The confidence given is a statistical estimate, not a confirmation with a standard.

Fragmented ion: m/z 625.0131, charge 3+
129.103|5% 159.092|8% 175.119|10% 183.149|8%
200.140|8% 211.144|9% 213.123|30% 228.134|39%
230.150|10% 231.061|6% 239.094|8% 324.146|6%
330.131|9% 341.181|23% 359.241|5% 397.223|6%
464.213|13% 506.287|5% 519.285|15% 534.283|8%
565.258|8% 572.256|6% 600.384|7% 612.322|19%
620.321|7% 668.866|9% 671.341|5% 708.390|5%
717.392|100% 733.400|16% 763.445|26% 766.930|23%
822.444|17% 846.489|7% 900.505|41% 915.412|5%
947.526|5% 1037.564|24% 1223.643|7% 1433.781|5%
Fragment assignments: 175.119 [y1]; 359.241 [y3]; 600.384 [y5]; 763.445 [y6]; 900.505 [y7]; 1037.564 [y8]; 519.285 [y8++]; 1223.643 [y9]; 612.322 [y9++]; 668.866 [y10++]; 1433.781 [y11]; 717.392 [y11++]; 766.930 [y12++]; 213.123 [b2]; 341.181 [b3]; 822.444 [y13-NH3++]; 183.149 [int(PL-CO)]; 200.140 [int(VQ-CO)]; 211.144 [int(PL)]; 228.134 [int(VQ)]; 324.146 [int(WH)]; 397.223 [int(PLW)]; 534.283 [int(PLWH)]; 671.341 [int(PLWHH)]; 159.092 [imm W]
Suggested sequence: [Acetyl]-AVQVPLWHHYLQAIR
Estimated probability: 99%
Modified residues: acetylation on the N-terminus; Calculated monoisotopic mass: 1872.0159 Da; Intensity explained: 80%; Bonds covered: 11 of 14; Protein match: Protein mab-21-like 4 (MAB21L4, Q08AI8); Measured neutral mass: 1872.017 Da; Stretches of unproven order: A1-V2, L11-Q12, A13-I14

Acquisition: The sample was prepared from Homo sapiens. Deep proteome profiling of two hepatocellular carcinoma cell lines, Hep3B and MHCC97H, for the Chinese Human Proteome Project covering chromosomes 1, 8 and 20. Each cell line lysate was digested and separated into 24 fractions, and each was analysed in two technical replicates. Experimental condition: run type: fraction series; strain: Hep3B; material: cells; health: hepatocellular carcinoma; method: Q Exactive, data-dependent LC-MS/MS; fraction: fraction 21. Fragmentation used: HCD.